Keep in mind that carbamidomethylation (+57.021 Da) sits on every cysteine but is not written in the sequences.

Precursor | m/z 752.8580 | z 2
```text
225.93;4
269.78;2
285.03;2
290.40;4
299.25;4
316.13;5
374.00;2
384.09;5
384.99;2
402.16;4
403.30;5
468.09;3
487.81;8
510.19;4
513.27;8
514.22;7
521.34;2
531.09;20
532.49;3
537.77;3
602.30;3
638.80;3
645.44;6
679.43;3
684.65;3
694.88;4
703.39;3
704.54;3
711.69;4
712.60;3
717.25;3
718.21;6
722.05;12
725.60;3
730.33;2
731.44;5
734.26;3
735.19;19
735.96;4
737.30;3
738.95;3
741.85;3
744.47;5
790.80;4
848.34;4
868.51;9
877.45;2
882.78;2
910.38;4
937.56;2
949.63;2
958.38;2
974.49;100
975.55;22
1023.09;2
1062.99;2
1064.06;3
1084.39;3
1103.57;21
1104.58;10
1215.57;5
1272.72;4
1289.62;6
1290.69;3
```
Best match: NTWEPSSTAQLDR, probability 99%
Modifications: none | Chemical formula: C63H97N19O24 | Explained intensity: 52% | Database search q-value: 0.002 | Measured neutral mass: 1503.701 Da
Annotated peaks: 384.09 (b3-H2O); 402.16 (b3); 403.30 (y3); 531.09 (b4); 602.30 (y5); 645.44 (y11²⁺); 703.39 (y6); 877.45 (y8); 974.49 (y9); 975.55 (y9 isotope); 1084.39 (b10-H2O); 1103.57 (y10); 1104.58 (y10 isotope); 1215.57 (b11); 1289.62 (y11); 1290.69 (y11 isotope)

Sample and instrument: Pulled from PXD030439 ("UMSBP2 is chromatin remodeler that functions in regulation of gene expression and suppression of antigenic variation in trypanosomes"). Sample: Trypanosoma brucei. Proteins were digested with trypsin. Note that the data were acquired on LTQ Orbitrap with CID fragmentation. Expect fragment mass errors of up to 0.5 m/z.